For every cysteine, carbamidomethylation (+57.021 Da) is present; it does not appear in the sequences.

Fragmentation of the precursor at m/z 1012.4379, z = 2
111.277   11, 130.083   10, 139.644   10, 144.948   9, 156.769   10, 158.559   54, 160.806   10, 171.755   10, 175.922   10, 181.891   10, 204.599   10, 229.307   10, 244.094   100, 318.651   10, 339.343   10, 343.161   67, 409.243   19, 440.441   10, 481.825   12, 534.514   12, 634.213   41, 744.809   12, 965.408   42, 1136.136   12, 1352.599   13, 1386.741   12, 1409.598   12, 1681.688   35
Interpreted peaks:
965.408  y9
1409.598  y13
1681.688  y16 +NGT
244.094  b2 +NE
343.161  b3 +V
Peptide call: NEVNGTSEDIKSEGDTQSN
Confidence: 60%
Measured neutral mass: 2022.861 Da

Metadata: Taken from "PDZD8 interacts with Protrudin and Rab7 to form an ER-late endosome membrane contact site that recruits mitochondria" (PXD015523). The sample was prepared from Homo sapiens. Sample conditions: strain: HCT116; material: cells; treatment: DSP crosslinking; extract: immunoprecipitation, on-bead tryptic digest. The protein sample was treated with trypsin for digestion. Data were collected on Q Exactive Plus. Fragment m/z values are singly charged equivalents where a charge could be assigned, and as recorded otherwise.